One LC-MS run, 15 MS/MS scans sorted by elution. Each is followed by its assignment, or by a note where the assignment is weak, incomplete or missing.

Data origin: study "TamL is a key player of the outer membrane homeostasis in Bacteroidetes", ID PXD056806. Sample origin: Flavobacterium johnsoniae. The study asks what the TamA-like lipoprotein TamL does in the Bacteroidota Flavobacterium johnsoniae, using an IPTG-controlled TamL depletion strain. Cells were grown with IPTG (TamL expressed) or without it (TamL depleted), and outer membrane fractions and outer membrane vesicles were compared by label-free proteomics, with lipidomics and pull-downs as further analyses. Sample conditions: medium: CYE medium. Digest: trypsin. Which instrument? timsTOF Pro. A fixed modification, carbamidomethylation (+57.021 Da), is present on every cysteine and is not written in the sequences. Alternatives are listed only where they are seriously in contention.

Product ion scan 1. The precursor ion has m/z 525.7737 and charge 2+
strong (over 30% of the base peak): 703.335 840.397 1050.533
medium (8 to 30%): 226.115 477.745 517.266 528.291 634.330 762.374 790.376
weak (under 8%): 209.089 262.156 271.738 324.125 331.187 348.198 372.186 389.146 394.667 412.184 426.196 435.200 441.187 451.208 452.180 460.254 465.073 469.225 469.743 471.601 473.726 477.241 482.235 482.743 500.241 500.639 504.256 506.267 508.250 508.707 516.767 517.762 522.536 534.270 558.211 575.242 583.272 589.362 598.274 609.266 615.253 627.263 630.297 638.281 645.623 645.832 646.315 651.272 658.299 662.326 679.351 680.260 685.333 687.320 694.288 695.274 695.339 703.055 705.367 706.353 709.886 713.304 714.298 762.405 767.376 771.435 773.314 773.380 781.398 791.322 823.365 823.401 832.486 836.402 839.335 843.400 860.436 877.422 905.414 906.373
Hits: {"PLHGEGAQNK": "confident, 99%"}
Mass error: +7.1 ppm
Interpreted peaks:
* 348.198 = b3
* 372.186 = y3-17
* 412.184 = y8-17^2+
* 460.254 = y4
* 477.241 = y9^2+
* 500.241 = y5-17
* 516.767 = parent-18^2+
* 517.266 = y5
* 534.270 = b5
* 634.330 = a7
* 646.315 = y6
* 662.326 = b7
* 685.333 = y7-18
* 703.335 = y7
* 790.376 = b8
* 823.365 = y8-17
* 840.397 = y8
* 1050.533 = parent

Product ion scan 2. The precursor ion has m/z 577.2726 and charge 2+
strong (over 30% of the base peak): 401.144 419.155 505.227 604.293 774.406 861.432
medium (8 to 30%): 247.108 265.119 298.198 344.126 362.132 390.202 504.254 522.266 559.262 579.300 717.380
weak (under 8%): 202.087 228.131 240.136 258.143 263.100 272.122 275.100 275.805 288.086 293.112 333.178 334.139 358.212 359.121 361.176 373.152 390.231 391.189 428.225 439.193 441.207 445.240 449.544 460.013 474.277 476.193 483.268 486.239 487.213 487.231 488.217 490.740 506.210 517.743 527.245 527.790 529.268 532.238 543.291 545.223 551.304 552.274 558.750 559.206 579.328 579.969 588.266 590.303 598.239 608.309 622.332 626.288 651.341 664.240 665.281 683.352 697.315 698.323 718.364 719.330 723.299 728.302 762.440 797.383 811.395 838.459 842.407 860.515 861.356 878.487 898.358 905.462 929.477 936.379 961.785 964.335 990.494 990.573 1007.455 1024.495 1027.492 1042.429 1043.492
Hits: {"EYSGLVDGDAK": "confident, 99%"}
Mass error: +0.7 ppm
Interpreted peaks:
* 240.136 = internal-SGL-18
* 258.143 = internal-SGL
* 265.119 = a2
* 272.122 = internal-VDG
* 275.100 = b2-18
* 288.086 = internal-DGD
* 293.112 = b2
* 333.178 = y3
* 359.121 = internal-DGDA
* 362.132 = b3-18
* 390.202 = y4
* 419.155 = b4-18
* 487.213 = y5-18
* 505.227 = y5
* 532.238 = b5-18
* 604.293 = y6
* 717.380 = y7
* 774.406 = y8
* 861.432 = y9
* 1024.495 = y10

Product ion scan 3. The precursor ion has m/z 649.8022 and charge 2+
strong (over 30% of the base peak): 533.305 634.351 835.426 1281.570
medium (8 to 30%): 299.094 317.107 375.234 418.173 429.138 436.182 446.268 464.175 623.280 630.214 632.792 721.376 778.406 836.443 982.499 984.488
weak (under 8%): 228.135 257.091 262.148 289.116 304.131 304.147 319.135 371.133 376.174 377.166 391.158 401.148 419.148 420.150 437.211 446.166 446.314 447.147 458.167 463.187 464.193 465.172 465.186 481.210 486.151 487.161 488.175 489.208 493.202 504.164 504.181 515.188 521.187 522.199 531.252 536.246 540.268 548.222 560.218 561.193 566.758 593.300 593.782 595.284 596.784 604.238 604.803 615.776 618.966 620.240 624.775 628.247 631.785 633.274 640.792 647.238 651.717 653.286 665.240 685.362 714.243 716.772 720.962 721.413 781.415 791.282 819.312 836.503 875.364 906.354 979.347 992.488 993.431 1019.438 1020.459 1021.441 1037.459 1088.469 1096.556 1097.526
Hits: {"NSN(deam)FGGSTSAISR": "likely, 70%", "N(deam)SNFGGSTSAISR": "unlikely, 25%"}
Interpreted peaks, assuming the first:
* 262.148 = y2
* 289.116 = a3
* 299.094 = b3-18
* 317.107 = b3
* 375.234 = y3
* 436.182 = a4
* 446.166 = b4-18
* 446.268 = y4
* 447.147 = b4-17
* 464.175 = b4
* 504.181 = b5-17
* 533.305 = y5
* 540.268 = y11-18^2+
* 560.218 = b6-18
* 561.193 = b6-17
* 634.351 = y6
* 640.792 = parent-18^2+
* 647.238 = b7-18
* 665.240 = b7
* 721.376 = y7
* 778.406 = y8
* 835.426 = y9
* 906.354 = b10-18
* 982.499 = y10
* 1019.438 = b11-18
* 1037.459 = b11
* 1097.526 = y11

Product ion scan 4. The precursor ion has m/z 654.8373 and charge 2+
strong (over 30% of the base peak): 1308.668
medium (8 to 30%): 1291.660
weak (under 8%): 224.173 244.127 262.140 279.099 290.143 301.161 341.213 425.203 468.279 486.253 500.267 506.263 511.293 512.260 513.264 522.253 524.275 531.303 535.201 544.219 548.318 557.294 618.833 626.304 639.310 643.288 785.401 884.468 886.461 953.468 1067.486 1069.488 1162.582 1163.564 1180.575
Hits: {"KLDEAVEVYDK": "confident, 99%"}
Mass error: -0.6 ppm
Interpreted peaks:
* 224.173 = b2-18
* 244.127 = y2-18
* 262.140 = y2
* 425.203 = y3
* 486.253 = b4
* 506.263 = y4-18
* 524.275 = y4
* 557.294 = b5
* 785.401 = b7
* 884.468 = b8
* 1067.486 = y9
* 1162.582 = b10
* 1163.564 = y10-17
* 1180.575 = y10
* 1308.668 = parent

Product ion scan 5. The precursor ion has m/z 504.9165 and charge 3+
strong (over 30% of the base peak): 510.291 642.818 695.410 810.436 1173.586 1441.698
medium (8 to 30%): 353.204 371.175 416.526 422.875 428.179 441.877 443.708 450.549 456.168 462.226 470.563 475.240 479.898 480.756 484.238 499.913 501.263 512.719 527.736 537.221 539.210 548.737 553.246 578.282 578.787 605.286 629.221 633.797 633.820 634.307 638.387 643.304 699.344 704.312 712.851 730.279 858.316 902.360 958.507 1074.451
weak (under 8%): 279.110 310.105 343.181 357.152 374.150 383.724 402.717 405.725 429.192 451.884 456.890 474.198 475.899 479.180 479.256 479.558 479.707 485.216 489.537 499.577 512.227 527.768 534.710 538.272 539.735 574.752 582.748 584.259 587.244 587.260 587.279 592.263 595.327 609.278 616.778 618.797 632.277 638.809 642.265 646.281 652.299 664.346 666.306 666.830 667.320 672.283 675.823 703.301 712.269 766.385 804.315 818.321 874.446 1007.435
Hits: {"AGT(-h2o)QTDFDGKYSIK": "possible, 40%", "AGTQTD(-h2o)FDGKYSIK": "unlikely, 30%", "AGTQT(-h2o)DFDGKYSIK": "unlikely, 15%"}
Interpreted peaks, assuming the first:
* 405.725 = y7^2+
* 428.179 = internal-T(-h2o)QTD
* 479.180 = internal-TDFD
* 479.256 = y8^2+
* 510.291 = y4
* 527.768 = y9-18^2+
* 539.210 = b6-17
* 574.752 = b11-18^2+
* 578.282 = y10-18^2+
* 578.787 = y10-17^2+
* 638.387 = y5
* 642.818 = y11-17^2+
* 695.410 = y6
* 703.301 = b7
* 810.436 = y7
* 818.321 = b8
* 858.316 = b9-17
* 1173.586 = y10
* 1441.698 = y13

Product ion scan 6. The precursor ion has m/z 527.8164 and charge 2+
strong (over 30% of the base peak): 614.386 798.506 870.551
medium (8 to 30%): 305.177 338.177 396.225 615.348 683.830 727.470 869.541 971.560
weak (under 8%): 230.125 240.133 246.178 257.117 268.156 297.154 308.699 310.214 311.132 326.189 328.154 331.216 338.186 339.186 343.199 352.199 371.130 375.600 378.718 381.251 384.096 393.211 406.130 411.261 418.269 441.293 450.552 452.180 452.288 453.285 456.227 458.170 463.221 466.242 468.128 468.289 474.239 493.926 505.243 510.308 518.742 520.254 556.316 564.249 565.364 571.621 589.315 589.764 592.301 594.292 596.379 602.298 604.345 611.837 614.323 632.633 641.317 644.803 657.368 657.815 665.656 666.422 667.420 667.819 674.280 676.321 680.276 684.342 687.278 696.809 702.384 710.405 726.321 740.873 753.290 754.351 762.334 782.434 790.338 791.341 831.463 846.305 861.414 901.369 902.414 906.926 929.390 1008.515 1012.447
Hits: {"GQAAIPVITGK": "possible, 50%", "GQAALPVITGK": "possible, 50%"}
Interpreted peaks, assuming the first:
* 305.177 = y3
* 310.214 = internal-IPV
* 311.132 = b4-17
* 381.251 = internal-AIPV
* 411.261 = internal-PVIT
* 418.269 = y4
* 596.379 = y6-18
* 614.386 = y6
* 727.470 = y7
* 798.506 = y8
* 869.541 = y9

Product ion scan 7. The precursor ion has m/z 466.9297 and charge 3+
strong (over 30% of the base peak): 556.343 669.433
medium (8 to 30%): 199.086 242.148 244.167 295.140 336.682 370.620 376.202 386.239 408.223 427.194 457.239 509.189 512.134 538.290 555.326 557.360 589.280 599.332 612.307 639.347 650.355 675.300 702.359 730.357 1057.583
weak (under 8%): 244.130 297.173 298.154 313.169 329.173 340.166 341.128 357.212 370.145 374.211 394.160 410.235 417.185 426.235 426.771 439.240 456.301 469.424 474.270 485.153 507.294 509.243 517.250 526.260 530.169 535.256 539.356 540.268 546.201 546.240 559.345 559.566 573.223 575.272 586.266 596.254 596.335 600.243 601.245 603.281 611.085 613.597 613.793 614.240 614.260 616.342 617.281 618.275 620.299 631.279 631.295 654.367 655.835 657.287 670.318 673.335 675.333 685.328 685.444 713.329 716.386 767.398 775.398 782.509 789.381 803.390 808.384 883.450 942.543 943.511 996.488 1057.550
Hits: {"VNKDCIIGLAAPK": "confident, 99%"}
Mass error: -2.0 ppm
Interpreted peaks:
* 242.148 = internal-GLA
* 244.167 = y2
* 386.239 = y4
* 457.239 = b4
* 556.343 = y6
* 589.280 = a5
* 600.243 = b5-17
* 617.281 = b5
* 650.355 = y12^2+
* 669.433 = y7
* 702.359 = a6
* 713.329 = b6-17
* 730.357 = b6
* 782.509 = y8
* 883.450 = b8-17
* 942.543 = y9
* 1057.583 = y10

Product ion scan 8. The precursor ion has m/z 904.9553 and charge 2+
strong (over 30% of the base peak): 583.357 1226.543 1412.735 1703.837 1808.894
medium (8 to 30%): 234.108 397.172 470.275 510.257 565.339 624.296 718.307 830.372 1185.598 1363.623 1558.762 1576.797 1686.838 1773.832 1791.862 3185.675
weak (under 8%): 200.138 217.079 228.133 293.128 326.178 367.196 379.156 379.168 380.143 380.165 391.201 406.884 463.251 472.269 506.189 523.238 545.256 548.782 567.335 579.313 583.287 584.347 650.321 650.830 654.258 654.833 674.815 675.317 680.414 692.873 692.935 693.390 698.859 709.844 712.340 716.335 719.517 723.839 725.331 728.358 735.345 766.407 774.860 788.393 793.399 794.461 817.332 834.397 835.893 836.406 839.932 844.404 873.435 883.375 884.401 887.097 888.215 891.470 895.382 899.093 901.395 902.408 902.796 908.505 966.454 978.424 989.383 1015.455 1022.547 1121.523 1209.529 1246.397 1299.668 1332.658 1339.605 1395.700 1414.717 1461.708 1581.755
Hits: {"NINKLPNNNYNLYQS": "confident, 99%"}
Mass error: +5.9 ppm
Interpreted peaks:
* 200.138 = a2
* 217.079 = y2-17
* 228.133 = b2
* 234.108 = y2
* 379.156 = y3-18
* 380.143 = y3-17
* 397.172 = y3
* 470.275 = b4
* 510.257 = y4
* 565.339 = b5-18
* 583.357 = b5
* 624.296 = y5
* 650.321 = b11^2+
* 680.414 = b6
* 788.393 = b13^2+
* 794.461 = b7
* 891.470 = b8-17
* 901.395 = y7
* 908.505 = b8
* 1015.455 = y8
* 1022.547 = b9
* 1185.598 = b10
* 1209.529 = y10-17
* 1226.543 = y10
* 1299.668 = b11
* 1339.605 = y11
* 1395.700 = b12-17
* 1412.735 = b12
* 1558.762 = b13-17
* 1581.755 = y13
* 1686.838 = b14-17
* 1703.837 = b14
* 1808.894 = parent

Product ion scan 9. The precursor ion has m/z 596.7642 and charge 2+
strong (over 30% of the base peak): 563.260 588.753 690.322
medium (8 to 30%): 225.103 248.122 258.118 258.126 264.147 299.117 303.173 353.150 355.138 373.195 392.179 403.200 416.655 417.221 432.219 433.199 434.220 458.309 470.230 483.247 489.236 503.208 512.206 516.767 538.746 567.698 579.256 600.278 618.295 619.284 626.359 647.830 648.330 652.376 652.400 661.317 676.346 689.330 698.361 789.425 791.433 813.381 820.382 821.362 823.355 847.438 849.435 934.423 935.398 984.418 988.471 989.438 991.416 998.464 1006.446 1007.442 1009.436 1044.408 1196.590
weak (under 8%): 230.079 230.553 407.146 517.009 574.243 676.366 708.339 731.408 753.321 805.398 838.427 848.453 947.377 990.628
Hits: {"WANMAWEQ(deam)R": "likely, 75%", "none of these": "unlikely, 25%"}
Interpreted peaks:
* 258.126 = b2
* 355.138 = b3-17
* 433.199 = y3
* 503.208 = b4
* 574.243 = b5
* 619.284 = y4
* 690.322 = y5
* 821.362 = y6
* 935.398 = y7
* 1006.446 = y8
* 1007.442 = y8 isotope

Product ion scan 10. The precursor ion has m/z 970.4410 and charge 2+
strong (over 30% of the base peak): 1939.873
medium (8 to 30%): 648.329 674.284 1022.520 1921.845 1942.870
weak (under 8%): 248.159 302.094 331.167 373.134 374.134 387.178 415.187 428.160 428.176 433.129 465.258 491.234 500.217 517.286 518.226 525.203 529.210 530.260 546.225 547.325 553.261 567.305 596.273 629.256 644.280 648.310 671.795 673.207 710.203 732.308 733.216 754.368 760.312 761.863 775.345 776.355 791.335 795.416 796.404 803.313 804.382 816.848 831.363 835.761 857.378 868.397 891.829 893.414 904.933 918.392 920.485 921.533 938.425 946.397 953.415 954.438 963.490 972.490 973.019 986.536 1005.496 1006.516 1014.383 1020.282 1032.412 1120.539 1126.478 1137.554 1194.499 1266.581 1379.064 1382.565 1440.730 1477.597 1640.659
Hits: {"MGEDIQEN(deam)NLFGQTNTK": "confident, 98%"}
Mass error: +2.3 ppm
Interpreted peaks:
* 248.159 = y2
* 302.094 = internal-GED
* 373.134 = internal-QEN(deam)
* 518.226 = a5
* 546.225 = b5
* 648.329 = y6
* 674.284 = b6
* 754.368 = y13^2+
* 803.313 = b7
* 904.933 = y16^2+
* 1005.496 = y9-17
* 1014.383 = b9-18
* 1022.520 = y9
* 1032.412 = b9
* 1120.539 = y10-17
* 1137.554 = y10
* 1266.581 = y11
* 1477.597 = b13
* 1939.873 = parent

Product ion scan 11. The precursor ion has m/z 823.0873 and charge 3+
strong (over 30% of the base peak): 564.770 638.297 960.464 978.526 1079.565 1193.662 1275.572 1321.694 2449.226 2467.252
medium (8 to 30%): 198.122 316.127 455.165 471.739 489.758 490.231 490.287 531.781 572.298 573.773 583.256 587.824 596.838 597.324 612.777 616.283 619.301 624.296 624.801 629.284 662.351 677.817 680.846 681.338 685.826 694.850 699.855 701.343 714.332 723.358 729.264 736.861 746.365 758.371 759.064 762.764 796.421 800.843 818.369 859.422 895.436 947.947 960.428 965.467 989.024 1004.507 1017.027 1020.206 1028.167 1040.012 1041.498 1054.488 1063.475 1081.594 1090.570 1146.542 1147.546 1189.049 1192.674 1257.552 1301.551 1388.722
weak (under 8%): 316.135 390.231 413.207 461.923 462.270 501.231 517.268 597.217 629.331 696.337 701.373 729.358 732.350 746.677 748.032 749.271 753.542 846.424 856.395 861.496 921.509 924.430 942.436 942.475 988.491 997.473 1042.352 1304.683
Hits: {"SAEKVNETTWELTGT(-h2o)YTIAGVSK": "unlikely, 35%", "SAEKVNETTWELTGTYT(-h2o)IAGVSK": "unlikely, 35%", "SAEKVNETTWELTGTYTIAGVS(-h2o)K": "unlikely, 10%", "none of these": "unlikely, 20%"}
Interpreted peaks, assuming the first:
* 316.127 = internal-WE
* 390.231 = y4
* 471.739 = b9-18^2+
* 489.758 = y10^2+
* 531.781 = y11-17^2+
* 564.770 = b10-18^2+
* 573.773 = b10^2+
* 587.824 = y12-18^2+
* 596.838 = y12^2+
* 629.284 = b11-18^2+
* 629.331 = b6
* 638.297 = b11^2+
* 685.826 = b12-18^2+
* 694.850 = b12^2+
* 736.861 = b13-17^2+
* 758.371 = b7
* 846.424 = y16-18^2+
* 859.422 = b8
* 921.509 = y9
* 942.436 = b9-18
* 960.464 = b9
* 978.526 = y10
* 1079.565 = y11
* 1090.570 = y20^2+
* 1146.542 = b10
* 1147.546 = b10 isotope
* 1192.674 = y12
* 1257.552 = b11-18
* 1275.572 = b11
* 1304.683 = y13-17
* 1321.694 = y13
* 2467.252 = parent

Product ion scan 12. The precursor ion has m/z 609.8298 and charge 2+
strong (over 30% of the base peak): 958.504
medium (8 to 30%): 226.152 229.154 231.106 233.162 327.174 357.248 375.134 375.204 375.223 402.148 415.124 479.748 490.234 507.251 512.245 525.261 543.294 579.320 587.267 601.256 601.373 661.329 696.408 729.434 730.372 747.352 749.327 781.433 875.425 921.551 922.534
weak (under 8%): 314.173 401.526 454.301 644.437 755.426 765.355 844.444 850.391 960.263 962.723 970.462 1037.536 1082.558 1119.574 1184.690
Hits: {"FLNDQFPKPL": "confident, 99%"}
Mass error: +0.5 ppm
Interpreted peaks:
* 229.154 = y2
* 233.162 = a2
* 357.248 = y3
* 375.204 = b3
* 454.301 = y4
* 479.748 = y8^2+
* 490.234 = b4
* 601.256 = b5-17
* 601.373 = y5
* 729.434 = y6
* 747.352 = b6-18
* 765.355 = b6
* 844.444 = y7
* 958.504 = y8

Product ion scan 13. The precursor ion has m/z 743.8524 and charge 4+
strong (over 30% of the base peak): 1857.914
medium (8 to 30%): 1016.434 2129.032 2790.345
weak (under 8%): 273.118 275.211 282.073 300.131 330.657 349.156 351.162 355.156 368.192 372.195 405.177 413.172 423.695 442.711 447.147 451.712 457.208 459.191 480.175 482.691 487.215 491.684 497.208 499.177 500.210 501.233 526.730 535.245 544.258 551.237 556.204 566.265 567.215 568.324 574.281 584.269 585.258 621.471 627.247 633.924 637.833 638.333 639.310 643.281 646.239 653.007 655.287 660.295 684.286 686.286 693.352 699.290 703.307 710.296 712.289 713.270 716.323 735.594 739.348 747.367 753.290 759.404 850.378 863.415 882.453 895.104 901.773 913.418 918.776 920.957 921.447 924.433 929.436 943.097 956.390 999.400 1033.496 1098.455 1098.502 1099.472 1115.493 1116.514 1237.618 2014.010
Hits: {"GQSIDTNQN(deam)GVPDELESYLDKTYEKK": "probable, 85%", "none of these": "unlikely, 15%"}
Mass error: -4.4 ppm
Interpreted peaks:
* 273.118 = b3
* 275.211 = y2
* 368.192 = b4-18
* 501.233 = b5
* 584.269 = b6-18
* 585.258 = b6-17
* 637.833 = y10^2+
* 638.333 = y10^2+ isotope
* 653.007 = y16^3+
* 693.352 = y11-18^2+
* 699.290 = b7-17
* 716.323 = b7
* 739.348 = parent-18^4+
* 920.957 = y15-17^2+
* 999.400 = b10-17
* 1016.434 = b10
* 1098.455 = b11-17
* 1115.493 = b11
* 1857.914 = y15
* 2014.010 = y17
* 2129.032 = y18

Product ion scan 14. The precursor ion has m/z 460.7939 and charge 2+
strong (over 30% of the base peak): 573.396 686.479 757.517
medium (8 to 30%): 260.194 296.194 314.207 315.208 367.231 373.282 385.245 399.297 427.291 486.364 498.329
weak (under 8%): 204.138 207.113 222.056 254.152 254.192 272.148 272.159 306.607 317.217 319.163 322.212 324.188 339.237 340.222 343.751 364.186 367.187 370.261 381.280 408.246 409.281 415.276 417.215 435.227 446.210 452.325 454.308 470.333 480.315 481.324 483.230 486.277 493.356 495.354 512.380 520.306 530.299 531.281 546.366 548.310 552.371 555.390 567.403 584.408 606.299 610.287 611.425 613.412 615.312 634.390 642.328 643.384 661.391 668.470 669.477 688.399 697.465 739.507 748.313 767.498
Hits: {"YALSLILK": "confident, 99%"}
Mass error: -1.1 ppm
Interpreted peaks:
* 207.113 = a2
* 254.152 = internal-ALS-18
* 260.194 = y2
* 272.159 = internal-ALS
* 296.194 = internal-LSL-18
* 314.207 = internal-LSL
* 343.751 = y6^2+
* 370.261 = y7-18^2+
* 373.282 = y3
* 385.245 = internal-ALSL
* 417.215 = b4-18
* 427.291 = internal-LSLI
* 435.227 = b4
* 486.364 = y4
* 530.299 = b5-18
* 548.310 = b5
* 555.390 = y5-18
* 573.396 = y5
* 643.384 = b6-18
* 661.391 = b6
* 668.470 = y6-18
* 686.479 = y6
* 739.507 = y7-18
* 757.517 = y7

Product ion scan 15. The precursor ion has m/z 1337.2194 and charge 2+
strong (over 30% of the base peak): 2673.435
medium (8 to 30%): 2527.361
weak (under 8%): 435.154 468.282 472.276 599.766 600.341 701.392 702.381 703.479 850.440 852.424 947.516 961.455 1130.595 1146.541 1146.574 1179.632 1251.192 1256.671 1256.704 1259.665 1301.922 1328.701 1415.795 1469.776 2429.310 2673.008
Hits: {"TADEKNTSLSVLPIVGTFVTPSVAVGA": "probable, 90%"}
Mass error: -1.1 ppm
Interpreted peaks:
* 600.341 = y7
* 701.392 = y8
* 947.516 = y10
* 1146.574 = b11
* 1251.192 = y25^2+
* 1259.665 = b12
* 1328.701 = parent-17^2+
* 1469.776 = b14
* 2527.361 = b25